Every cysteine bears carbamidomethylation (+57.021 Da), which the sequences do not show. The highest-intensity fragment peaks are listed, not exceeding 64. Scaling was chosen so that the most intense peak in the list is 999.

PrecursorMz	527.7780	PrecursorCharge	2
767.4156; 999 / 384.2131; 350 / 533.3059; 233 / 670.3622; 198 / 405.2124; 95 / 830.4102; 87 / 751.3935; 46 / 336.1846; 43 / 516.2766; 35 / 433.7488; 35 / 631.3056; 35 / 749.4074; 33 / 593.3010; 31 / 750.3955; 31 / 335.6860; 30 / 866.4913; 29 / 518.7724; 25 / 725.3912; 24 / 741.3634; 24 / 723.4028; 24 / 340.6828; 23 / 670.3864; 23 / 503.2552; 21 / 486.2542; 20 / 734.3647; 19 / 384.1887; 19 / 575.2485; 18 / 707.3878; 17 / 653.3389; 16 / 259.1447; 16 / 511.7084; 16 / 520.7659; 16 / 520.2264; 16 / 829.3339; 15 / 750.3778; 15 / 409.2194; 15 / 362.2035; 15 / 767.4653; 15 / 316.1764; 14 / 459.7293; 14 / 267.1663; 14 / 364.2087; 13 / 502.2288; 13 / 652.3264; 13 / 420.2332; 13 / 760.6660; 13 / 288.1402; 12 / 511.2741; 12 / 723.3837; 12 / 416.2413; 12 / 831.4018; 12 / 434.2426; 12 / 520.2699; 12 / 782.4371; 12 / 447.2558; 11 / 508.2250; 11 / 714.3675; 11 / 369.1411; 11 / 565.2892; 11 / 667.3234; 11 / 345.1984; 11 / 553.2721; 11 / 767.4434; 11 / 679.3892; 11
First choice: GMVPHKTER
Match probability: 99%
Also possible: n/a
PTMs: none | Monoisotopic mass: 1053.5389 Da | Explained intensity: 73% | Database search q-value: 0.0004 | Order not fixed by the main ion series: G1-M2, E8-R9
What each peak is:
767.4156; 999 "y6" / 384.2131; 350 "y6(2+)" / 533.3059; 233 "y4" / 670.3622; 198 "y5" / 405.2124; 95 "y3" / 830.4102; 87 "n/a" / 751.3935; 46 "b7" / 336.1846; 43 "n/a" / 516.2766; 35 "y4-NH3" / 433.7488; 35 "y7(2+)" / 631.3056; 35 "n/a" / 749.4074; 33 "y6-H2O" / 593.3010; 31 "n/a" / 750.3955; 31 "y6-NH3" / 335.6860; 30 "y5(2+)" / 866.4913; 29 "y7" / 518.7724; 25 "precursor-H2O(2+)" / 725.3912; 24 "n/a" / 741.3634; 24 "n/a" / 723.4028; 24 "a7" / 340.6828; 23 "n/a" / 670.3864; 23 "n/a" / 503.2552; 21 "n/a" / 486.2542; 20 "n/a" / 734.3647; 19 "b7-NH3" / 384.1887; 19 "n/a" / 575.2485; 18 "n/a" / 707.3878; 17 "n/a" / 653.3389; 16 "y5-NH3" / 259.1447; 16 "n/a" / 511.7084; 16 "n/a" / 520.7659; 16 "n/a" / 520.2264; 16 "n/a" / 829.3339; 15 "n/a" / 750.3778; 15 "n/a" / 409.2194; 15 "n/a" / 362.2035; 15 "n/a" / 767.4653; 15 "n/a" / 316.1764; 14 "n/a" / 459.7293; 14 "n/a" / 267.1663; 14 "n/a" / 364.2087; 13 "n/a" / 502.2288; 13 "n/a" / 652.3264; 13 "n/a" / 420.2332; 13 "n/a" / 760.6660; 13 "n/a" / 288.1402; 12 "b3" / 511.2741; 12 "n/a" / 723.3837; 12 "n/a" / 416.2413; 12 "n/a" / 831.4018; 12 "n/a" / 434.2426; 12 "n/a" / 520.2699; 12 "n/a" / 782.4371; 12 "n/a" / 447.2558; 11 "n/a" / 508.2250; 11 "n/a" / 714.3675; 11 "n/a" / 369.1411; 11 "n/a" / 565.2892; 11 "n/a" / 667.3234; 11 "n/a" / 345.1984; 11 "n/a" / 553.2721; 11 "n/a" / 767.4434; 11 "n/a" / 679.3892; 11 "n/a"

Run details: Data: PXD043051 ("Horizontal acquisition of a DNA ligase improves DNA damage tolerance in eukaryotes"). This one is from Adineta vaga. Sample details: material: whole animal soluble protein extract. The enzyme used for digestion was trypsin. Spectra were acquired on timsTOF Pro.